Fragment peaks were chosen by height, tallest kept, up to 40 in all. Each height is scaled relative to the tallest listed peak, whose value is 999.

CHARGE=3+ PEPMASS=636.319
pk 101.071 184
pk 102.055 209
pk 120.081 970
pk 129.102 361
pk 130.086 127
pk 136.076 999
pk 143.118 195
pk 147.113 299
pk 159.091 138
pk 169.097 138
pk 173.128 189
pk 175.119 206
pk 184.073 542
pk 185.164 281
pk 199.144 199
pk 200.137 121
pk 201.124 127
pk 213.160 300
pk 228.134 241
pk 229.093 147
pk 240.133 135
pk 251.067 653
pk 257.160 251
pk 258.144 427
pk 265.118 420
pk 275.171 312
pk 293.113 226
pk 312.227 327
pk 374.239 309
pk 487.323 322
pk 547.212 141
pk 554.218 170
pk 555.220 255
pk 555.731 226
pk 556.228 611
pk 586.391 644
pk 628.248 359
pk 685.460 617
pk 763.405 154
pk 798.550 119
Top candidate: YEDN(deam)GDSVNNLVVLVQK [70%]; alternatively YEDNGDSVN(deam)NLVVLVQK [15%]; alternatively YEDNGDSVNN(deam)LVVLVQK [10%]
The site of the modification is ambiguous.
Protein: PsbP C-terminal domain-containing protein (D9Q98_003781, A0A9D4YXG9); Protein positions: 110-126; Precursor neutral mass: 1905.935 Da
Peaks accounted for (first sequence):
pk 101.071 184 immonium Q
pk 102.055 209 immonium E
pk 120.081 970 ?
pk 129.102 361 y1-H2O
pk 130.086 127 y1-NH3
pk 136.076 999 immonium Y
pk 143.118 195 ?
pk 147.113 299 y1
pk 159.091 138 ?
pk 169.097 138 ?
pk 173.128 189 ?
pk 175.119 206 ?
pk 184.073 542 ?
pk 185.164 281 ?
pk 199.144 199 ?
pk 200.137 121 ?
pk 201.124 127 ?
pk 213.160 300 ?
pk 228.134 241 ?
pk 229.093 147 ?
pk 240.133 135 ?
pk 251.067 653 ?
pk 257.160 251 y2-H2O
pk 258.144 427 y2-NH3
pk 265.118 420 a2
pk 275.171 312 y2
pk 293.113 226 b2
pk 312.227 327 int. LVV
pk 374.239 309 y3
pk 487.323 322 y4
pk 547.212 141 ?
pk 554.218 170 ?
pk 555.220 255 ?
pk 555.731 226 ?
pk 556.228 611 ?
pk 586.391 644 y5
pk 628.248 359 ?
pk 685.460 617 y6
pk 763.405 154 ?
pk 798.550 119 y7

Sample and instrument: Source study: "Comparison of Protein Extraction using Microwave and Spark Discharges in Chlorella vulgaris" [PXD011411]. Species: Chlorella vulgaris. The digest was prepared with trypsin. Instrument used: Q Exactive. Fragmentation used: HCD.